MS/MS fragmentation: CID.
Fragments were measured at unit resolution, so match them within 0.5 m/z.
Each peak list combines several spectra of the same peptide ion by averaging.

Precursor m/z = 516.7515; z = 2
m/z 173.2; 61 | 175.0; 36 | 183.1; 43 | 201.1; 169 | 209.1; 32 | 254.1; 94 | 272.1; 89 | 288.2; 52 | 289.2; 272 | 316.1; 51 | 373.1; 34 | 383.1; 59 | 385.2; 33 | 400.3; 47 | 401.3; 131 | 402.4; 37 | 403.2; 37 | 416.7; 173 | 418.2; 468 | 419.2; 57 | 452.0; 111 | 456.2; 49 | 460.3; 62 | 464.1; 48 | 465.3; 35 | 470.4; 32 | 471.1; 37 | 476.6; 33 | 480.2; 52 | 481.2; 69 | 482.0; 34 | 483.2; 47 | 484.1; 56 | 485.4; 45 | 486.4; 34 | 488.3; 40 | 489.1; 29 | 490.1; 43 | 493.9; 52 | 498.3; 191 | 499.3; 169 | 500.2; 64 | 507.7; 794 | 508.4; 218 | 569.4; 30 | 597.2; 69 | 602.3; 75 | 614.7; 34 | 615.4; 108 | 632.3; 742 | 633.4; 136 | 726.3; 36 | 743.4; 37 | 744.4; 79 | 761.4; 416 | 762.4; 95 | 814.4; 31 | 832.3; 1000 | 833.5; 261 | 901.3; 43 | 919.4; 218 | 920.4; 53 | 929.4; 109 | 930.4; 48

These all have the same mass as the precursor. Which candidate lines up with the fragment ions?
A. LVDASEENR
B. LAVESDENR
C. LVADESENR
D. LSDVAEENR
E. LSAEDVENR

E, i.e. LSAEDVENR. Count the b and y ions that match: 8 for A, 8 for B, 7 for C, 12 for D and 14 for E.

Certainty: firm
Fragment annotation: 173.2 [a2], 175.0 [y1], 183.1 [b2-H2O], 201.1 [b2], 254.1 [b3-H2O], 272.1 [b3], 289.2 [y2], 383.1 [b4-H2O], 401.3 [b4], 402.4 [b4 13C], 416.7 [y7^2], 418.2 [y3], 419.2 [y3 13C], 498.3 [b5-H2O], 507.7 [precursor-H2O^2], 597.2 [b6-H2O], 615.4 [b6], 632.3 [y5], 633.4 [y5 13C], 726.3 [b7-H2O], 743.4 [y6-H2O], 761.4 [y6], 762.4 [y6 13C], 814.4 [y7-H2O], 832.3 [y7], 919.4 [y8], 920.4 [y8 13C]